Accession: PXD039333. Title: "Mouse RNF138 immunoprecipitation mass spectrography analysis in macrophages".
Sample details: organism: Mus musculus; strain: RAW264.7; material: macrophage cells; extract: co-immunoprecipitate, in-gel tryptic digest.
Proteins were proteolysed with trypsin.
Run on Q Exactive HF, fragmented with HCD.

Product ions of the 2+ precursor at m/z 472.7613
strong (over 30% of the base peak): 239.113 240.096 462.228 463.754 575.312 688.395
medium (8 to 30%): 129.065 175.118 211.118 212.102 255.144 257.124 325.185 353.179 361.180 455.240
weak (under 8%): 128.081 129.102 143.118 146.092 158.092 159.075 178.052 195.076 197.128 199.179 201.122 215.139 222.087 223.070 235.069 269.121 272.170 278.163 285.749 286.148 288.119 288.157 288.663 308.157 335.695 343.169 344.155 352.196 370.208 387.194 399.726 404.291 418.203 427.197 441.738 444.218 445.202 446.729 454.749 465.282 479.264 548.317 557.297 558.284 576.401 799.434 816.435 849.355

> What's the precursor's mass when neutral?
Applying (m/z − 1.00728) × 2 yields 943.508 Da.

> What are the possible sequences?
{"QQLLTE[Carbamidomethyl]R": "90%"}

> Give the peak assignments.
175.12 is y1 +R | 361.18 is y2 +E[Carbamidomethyl] | 462.23 is y3 +T | 575.31 is y4 +L | 288.16 is y4^2 | 688.40 is y5 +L | 257.12 is b2 +QQ | 370.21 is b3 +L | 158.09 is y1-17 | 343.17 is y2-18 | 344.16 is y2-17 | 444.22 is y3-18 | 445.20 is y3-17 | 557.30 is y4-18 | 558.28 is y4-17 | 335.70 is y5-18^2 | 799.43 is y6-17 | 399.73 is y6-18^2 | 239.11 is b2-18 | 240.10 is b2-17 | 352.20 is b3-18 | 353.18 is b3-17 | 465.28 is b4-18 | 463.75 is prec-18^2 | 197.13 is int LT-18 | 215.14 is int LT | 288.12 is int TE[Carbamidomethyl] | 288.66 is y4^2 13C

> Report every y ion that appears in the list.
y1, y2, y3, y4 and y5.

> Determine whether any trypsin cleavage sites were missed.
No missed cleavages.

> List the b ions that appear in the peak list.
b2 and b3.

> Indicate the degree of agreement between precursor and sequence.
Error -0.7 ppm vs. calculated m/z 472.7616.